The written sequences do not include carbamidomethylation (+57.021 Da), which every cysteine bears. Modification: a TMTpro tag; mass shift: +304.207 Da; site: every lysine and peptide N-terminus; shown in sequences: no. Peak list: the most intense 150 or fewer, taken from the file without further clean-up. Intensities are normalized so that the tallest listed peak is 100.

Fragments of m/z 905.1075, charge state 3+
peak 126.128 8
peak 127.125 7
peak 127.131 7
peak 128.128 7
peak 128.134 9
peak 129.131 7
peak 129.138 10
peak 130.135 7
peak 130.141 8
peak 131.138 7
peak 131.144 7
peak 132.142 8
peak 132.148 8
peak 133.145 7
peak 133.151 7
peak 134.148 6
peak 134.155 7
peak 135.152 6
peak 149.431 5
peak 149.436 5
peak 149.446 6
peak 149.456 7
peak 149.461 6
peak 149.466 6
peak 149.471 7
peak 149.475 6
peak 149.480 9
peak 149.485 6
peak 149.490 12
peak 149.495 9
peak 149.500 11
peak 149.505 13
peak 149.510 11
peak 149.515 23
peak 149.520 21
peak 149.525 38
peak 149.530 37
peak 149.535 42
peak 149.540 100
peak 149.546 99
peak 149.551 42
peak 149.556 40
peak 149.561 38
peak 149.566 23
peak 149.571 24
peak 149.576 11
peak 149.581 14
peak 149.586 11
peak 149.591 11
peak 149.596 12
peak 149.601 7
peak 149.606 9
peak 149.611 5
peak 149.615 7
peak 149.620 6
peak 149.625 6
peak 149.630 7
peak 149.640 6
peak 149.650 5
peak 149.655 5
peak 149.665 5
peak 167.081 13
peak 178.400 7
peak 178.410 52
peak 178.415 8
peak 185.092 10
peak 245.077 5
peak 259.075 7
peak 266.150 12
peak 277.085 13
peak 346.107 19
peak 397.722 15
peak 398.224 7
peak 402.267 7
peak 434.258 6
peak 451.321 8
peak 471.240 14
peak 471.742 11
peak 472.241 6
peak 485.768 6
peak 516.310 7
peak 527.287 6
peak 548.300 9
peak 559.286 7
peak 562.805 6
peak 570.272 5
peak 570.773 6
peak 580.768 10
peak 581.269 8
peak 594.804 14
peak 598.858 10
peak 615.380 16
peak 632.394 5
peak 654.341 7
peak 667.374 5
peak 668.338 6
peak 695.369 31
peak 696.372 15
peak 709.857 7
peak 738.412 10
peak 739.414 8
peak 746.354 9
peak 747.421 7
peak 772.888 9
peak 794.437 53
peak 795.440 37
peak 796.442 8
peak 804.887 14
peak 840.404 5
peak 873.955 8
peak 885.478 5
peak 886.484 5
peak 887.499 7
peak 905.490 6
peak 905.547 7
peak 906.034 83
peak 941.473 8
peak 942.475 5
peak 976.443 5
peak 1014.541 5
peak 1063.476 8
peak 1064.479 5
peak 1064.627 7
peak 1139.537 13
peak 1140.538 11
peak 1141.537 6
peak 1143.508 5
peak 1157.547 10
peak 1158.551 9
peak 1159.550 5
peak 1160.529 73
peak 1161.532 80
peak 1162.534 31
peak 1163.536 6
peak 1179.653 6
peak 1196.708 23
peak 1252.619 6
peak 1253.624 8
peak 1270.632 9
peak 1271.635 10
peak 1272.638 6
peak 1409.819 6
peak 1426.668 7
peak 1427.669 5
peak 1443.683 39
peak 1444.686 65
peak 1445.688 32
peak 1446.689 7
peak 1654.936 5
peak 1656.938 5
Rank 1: ENFVM[Oxidation]ESLPSVPSTEGNSQQGR
ID confidence: fairly high
PTMs: oxidation on M5; Formula: C107[13C]7H182N30[15N]2O42S; Monoisotopic mass: 2712.2986 Da; Share of listed intensity explained: 38%; Backbone bonds with an ion: 11 of 21; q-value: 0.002; Protein: InaD-like protein (PATJ, Q8NI35); Position in protein: 948-969; Organism: Homo sapiens; Order taken from the database: E6-S7, P9-V11, T14-E15, G16-R22
Assigned peaks: [(1161.532, "y11 isotope"), (1160.529, "y11"), (1444.686, "y14 isotope"), (794.437, "b4"), (1443.683, "y14"), (795.440, "b4 isotope"), (1445.688, "y14 2nd isotope"), (695.369, "b3"), (1162.534, "y11 2nd isotope"), (696.372, "b3 isotope"), (1139.537, "b7-H2O"), (1140.538, "b7-H2O isotope"), (129.138, "reporter ion"), (580.768, "y11++"), (1157.547, "b7"), (1271.635, "b8 isotope"), (548.300, "b2"), (128.134, "reporter ion"), (1270.632, "b8"), (746.354, "y7"), (1158.551, "b7 isotope"), (1063.476, "y10"), (581.269, "y11++ isotope"), (130.141, "reporter ion"), (941.473, "b5"), (1253.624, "b8-H2O isotope"), (126.128, "reporter ion"), (796.442, "b4 2nd isotope"), (132.142, "reporter ion"), (132.148, "reporter ion"), (1446.689, "y14 3rd isotope"), (131.138, "reporter ion"), (127.131, "reporter ion"), (129.131, "reporter ion"), (134.155, "reporter ion"), (128.128, "reporter ion"), (127.125, "reporter ion"), (130.135, "reporter ion"), (133.145, "reporter ion"), (1426.668, "y14-NH3"), (131.144, "reporter ion"), (133.151, "reporter ion"), (135.152, "reporter ion"), (1272.638, "b8 2nd isotope"), (134.148, "reporter ion"), (1141.537, "b7-H2O 2nd isotope"), (1163.536, "y11 3rd isotope"), (1252.619, "b8-H2O"), (434.258, "b1"), (1064.479, "y10 isotope"), (1143.508, "y11-NH3"), (667.374, "a3"), (1427.669, "y14-NH3 isotope"), (942.475, "b5 isotope"), (976.443, "y9"), (1159.550, "b7 2nd isotope")]

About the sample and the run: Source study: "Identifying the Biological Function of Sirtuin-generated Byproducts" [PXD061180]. The biological source of the sample is Homo sapiens. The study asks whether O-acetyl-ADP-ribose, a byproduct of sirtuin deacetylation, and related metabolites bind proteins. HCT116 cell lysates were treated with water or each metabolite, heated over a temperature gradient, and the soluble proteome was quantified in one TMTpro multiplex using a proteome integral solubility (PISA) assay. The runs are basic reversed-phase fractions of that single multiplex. Experimental condition: strain: HCT116; material: cell lysate; extract: soluble fraction after 48-58 °C heat gradient; multiplexed treatments: water control, O-acetyl-ADP-ribose, ADP-ribose, nicotinamide, NAD, AMP (1 mM each). Peptides were produced with trypsin as the protease. The instrument was Orbitrap Fusion Lumos, and the fragmentation method was HCD.